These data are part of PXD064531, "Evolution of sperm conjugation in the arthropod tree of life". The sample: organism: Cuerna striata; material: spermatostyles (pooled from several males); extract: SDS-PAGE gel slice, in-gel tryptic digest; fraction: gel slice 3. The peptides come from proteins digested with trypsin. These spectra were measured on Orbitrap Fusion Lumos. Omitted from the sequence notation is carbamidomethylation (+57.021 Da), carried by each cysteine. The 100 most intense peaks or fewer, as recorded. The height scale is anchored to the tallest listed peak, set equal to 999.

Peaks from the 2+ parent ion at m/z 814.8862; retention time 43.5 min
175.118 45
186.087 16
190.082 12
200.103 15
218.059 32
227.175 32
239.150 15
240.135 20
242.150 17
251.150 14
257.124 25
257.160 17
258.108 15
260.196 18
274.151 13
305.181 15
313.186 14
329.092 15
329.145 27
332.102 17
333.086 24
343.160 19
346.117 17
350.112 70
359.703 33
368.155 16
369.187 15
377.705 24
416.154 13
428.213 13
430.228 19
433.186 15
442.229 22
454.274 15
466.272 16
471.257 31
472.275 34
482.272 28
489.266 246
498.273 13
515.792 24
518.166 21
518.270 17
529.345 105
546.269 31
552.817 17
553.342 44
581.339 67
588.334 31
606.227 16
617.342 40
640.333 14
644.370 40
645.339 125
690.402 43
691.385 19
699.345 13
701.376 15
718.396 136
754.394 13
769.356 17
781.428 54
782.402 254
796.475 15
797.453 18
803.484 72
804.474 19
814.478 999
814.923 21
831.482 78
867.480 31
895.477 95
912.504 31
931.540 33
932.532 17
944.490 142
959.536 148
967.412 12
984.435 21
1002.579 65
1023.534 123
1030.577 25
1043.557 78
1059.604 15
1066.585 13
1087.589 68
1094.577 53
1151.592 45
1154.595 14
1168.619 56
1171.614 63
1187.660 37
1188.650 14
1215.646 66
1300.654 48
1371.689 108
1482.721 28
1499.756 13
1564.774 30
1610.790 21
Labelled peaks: 190.08 [y2]; 257.12 [internal-QAG]; 313.19 [internal-LQA]; 332.10 [y3-18]; 333.09 [y3-17]; 346.12 [internal-GQC]; 350.11 [y3]; 369.19 [b3-64]; 416.15 [b3-17]; 433.19 [b3]; 482.27 [b4-64]; 518.17 [y5-17]; 546.27 [b4]; 581.34 [b5-64]; 606.23 [y6]; 617.34 [a5]; 640.33 [b11^2]; 645.34 [b5]; 718.40 [b6-64]; 782.40 [b6]; 831.48 [b7-64]; 895.48 [b7]; 959.54 [b8-64]; 967.41 [y9-17]; 984.44 [y9]; 1023.53 [b8]; 1030.58 [b9-64]; 1066.59 [a9]; 1094.58 [b9]; 1151.59 [b10]
ID: M(+15.99)REIVHLQAGQCGN [possible, 50%]; or M(+15.99)REIVHIQAGQCGN [possible, 50%]
The sequence fits with Ile and with Leu.